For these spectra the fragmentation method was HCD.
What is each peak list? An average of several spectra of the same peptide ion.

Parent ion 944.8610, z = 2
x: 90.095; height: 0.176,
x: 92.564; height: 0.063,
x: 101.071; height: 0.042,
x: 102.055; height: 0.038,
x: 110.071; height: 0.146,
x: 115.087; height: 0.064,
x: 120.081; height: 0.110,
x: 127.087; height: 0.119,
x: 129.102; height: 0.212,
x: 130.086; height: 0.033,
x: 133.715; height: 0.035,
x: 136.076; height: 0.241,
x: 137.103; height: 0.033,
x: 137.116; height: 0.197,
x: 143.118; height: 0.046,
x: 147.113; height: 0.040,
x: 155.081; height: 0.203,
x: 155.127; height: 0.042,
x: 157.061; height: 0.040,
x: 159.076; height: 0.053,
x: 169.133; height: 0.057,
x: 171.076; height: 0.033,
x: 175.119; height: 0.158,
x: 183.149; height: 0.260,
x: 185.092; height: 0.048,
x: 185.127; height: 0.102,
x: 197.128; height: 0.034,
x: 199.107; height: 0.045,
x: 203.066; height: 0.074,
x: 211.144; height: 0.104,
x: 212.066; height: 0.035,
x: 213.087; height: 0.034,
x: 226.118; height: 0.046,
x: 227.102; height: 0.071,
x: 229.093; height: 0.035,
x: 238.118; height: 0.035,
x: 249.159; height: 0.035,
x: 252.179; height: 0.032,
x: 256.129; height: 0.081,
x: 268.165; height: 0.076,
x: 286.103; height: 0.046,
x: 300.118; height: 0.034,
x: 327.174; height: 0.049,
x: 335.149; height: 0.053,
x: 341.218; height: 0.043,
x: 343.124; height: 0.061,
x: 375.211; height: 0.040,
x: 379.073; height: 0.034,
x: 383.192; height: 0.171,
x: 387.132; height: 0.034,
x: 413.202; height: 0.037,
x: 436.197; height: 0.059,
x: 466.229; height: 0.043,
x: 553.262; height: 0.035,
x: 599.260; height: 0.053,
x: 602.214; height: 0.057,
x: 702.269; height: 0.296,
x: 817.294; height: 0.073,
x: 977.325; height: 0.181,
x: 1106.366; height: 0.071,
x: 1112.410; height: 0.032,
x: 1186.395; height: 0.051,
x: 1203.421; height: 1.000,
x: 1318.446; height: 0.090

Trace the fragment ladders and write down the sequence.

The precursor at m/z 944.8610, charge 2+, has a neutral mass of 1887.707 Da.

Series: y; read from: C-terminus; start: water plus a proton (19.018):
y1 175.119: +156.101 = R
y(n) 335.149: +160.030 = a gap consistent with C + G
y(n) 436.197: +101.048 = T
y(n) 599.260: +163.063 = Y
y(n) 702.269: +103.009 = C
y(n) 817.294: +115.025 = D
y(n) 977.325: +160.031 = a gap consistent with C + G
y(n) 1106.366: +129.041 = E
y(n) 1203.421: +97.055 = P
y(n) 1318.446: +115.025 = D
How far from the last y ion to MH+? 570.27 = an unresolved gap

That gives [570.27]DPE[160.031]DCYT[160.030]R; these steps do not settle the rest.

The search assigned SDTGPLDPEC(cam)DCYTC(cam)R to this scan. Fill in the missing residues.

SDTGPL weighs 570.265, for the gap of 570.27.
C(cam) weighs 160.031, for the gap of 160.031.
C(cam) weighs 160.031, for the gap of 160.030.
Total: 1887.707 Da calculated, 1887.707 Da from the precursor.

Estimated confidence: 0.99
Peak assignments: 1203.421: y(9), 702.269: y(5), 183.149: int. PL-CO, 136.076: imm(Y), 155.081: int. GP, 977.325: y(7), 383.192: int. GPLD, 175.119: y(1), 127.087: int. GP-CO, 211.144: int. PL, 1318.446: y(10), 256.129: int. TGP, 268.165: int. GPL, 203.066: b(2), 817.294: y(6), 227.102: int. PE, 1106.366: y(8), 343.124: b(4)-H2O, 436.197: y(3), 602.214: y(9)^2, 335.149: y(2), 159.076: int. TG, 599.260: y(4), 1186.395: y(9)-NH3, 185.092: int. DP-CO, 286.103: b(3)-H2O, 199.107: int. PE-CO, 102.055: imm(E), 553.262: b(6)-H2O, 238.118: int. TGP-H2O, 387.132: int. PEC(cam), 213.087: int. DP, 379.073: int. C(cam)DC